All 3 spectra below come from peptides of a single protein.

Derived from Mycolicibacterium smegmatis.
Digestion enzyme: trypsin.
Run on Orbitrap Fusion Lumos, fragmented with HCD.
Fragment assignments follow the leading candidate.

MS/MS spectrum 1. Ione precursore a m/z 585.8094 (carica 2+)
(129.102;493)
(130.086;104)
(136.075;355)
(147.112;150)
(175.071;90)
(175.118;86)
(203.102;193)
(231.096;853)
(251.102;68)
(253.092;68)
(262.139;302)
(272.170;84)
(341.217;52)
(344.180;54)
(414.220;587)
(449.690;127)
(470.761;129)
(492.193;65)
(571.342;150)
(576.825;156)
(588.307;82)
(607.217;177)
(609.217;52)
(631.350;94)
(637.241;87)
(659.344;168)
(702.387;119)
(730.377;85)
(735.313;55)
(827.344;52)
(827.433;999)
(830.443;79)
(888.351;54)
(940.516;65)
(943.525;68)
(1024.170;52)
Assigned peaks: 175.118 (y(1)), 588.307 (y(5)), 659.344 (y(6)), 730.377 (y(7)), 827.433 (y(8)), 414.220 (y(8)^2), 940.516 (y(9)), 470.761 (y(9)^2), 231.096 (b(2)), 344.180 (b(3)), 203.102 (a(2))
Suggested sequence: TEIPAANAVER (0.99)

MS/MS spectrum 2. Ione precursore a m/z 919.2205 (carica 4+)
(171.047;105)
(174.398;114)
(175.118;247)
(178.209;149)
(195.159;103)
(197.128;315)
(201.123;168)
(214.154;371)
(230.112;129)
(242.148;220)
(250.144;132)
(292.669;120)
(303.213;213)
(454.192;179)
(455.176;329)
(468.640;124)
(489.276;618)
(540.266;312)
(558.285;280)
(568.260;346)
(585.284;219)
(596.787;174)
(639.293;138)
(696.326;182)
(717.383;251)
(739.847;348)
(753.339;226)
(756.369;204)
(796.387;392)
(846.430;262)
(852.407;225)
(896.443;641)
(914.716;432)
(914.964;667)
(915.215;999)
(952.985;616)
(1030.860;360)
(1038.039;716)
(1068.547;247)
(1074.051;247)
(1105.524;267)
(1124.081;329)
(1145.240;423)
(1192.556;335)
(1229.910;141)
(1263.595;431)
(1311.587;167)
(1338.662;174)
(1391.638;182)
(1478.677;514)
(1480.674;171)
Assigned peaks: 175.118 (y(1)), 303.213 (y(2)), 489.276 (y(4)), 717.383 (y(6)), 846.430 (y(7)), 1105.524 (y(9)), 1192.556 (y(10)), 596.787 (y(10)^2), 1263.595 (y(11)), 1391.638 (y(12)), 696.326 (y(12)^2), 1478.677 (y(13)), 739.847 (y(13)^2), 796.387 (y(14)^2), 896.443 (y(16)^2), 952.985 (y(17)^2), 1038.039 (y(19)^2), 1124.081 (y(21)^2), 1338.662 (y(25)^2), 242.148 (b(2)), 585.284 (b(5)), 454.192 (b(4)-H2O), 455.176 (b(4)-NH3), 568.260 (b(5)-NH3), 639.293 (b(6)-NH3), 753.339 (b(7)-H2O), 852.407 (b(8)-H2O), 1311.587 (b(12)-NH3), 756.369 (b(14)-NH3^2), 214.154 (a(2)), 914.716 (prec-H2O^4), 914.964 (prec-NH3^4), 201.123 (int VT), 230.112 (int TAG), 915.215 (prec-NH3^4 iso1)
Suggested sequence: QLDDIADVKTNDVTAGILSLISQASC(cam)VELDGEKR (0.99)

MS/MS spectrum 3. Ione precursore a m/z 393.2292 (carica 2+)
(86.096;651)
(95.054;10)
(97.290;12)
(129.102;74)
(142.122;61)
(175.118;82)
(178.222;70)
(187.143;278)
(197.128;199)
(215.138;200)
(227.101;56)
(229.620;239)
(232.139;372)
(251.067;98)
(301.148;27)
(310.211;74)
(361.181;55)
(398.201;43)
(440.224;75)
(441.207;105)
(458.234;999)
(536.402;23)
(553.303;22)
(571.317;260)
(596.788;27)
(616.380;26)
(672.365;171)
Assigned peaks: 175.118 (y(1)), 232.139 (y(2)), 361.181 (y(3)), 458.234 (y(4)), 229.620 (y(4)^2), 571.317 (y(5)), 672.365 (y(6)), 215.138 (b(2)), 440.224 (y(4)-H2O), 441.207 (y(4)-NH3), 553.303 (y(5)-H2O), 197.128 (b(2)-H2O), 310.211 (b(3)-H2O), 187.143 (a(2)), 227.101 (int PE), 86.096 (imm. L/I)
Suggested sequence: LTIPEGR (0.99)

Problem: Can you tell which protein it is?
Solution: Endolytic murein transglycosylase (mltG, A0QWQ6).

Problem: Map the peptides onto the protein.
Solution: TEIPAANAVER (132-142), LTIPEGR (153-159), QLDDIADVKTNDVTAGILSLISQASCVELDGEKR (160-193).

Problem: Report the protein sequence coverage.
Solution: 13% (52 of 414 residues).